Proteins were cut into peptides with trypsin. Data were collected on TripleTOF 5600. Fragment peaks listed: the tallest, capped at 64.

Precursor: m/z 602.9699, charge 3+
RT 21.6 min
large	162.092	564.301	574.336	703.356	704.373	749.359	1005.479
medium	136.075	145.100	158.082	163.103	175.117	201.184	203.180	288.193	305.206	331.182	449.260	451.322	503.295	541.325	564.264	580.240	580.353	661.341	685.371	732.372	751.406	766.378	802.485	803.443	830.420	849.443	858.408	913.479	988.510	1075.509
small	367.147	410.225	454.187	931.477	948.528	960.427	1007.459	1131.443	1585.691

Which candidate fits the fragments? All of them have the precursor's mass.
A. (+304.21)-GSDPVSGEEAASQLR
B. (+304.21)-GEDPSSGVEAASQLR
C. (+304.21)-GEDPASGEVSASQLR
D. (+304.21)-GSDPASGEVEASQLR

It's D: (+304.21)-GSDPASGEVEASQLR.

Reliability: 0.99
Fragment assignments: 175.12 y1, 503.30 y4, 574.34 y5, 931.48 y8, 988.51 y9, 449.26 b2, 564.30 b3, 661.34 b4, 732.37 b5, 1005.48 b8, 685.37 y6-H2O, 913.48 y8-H2O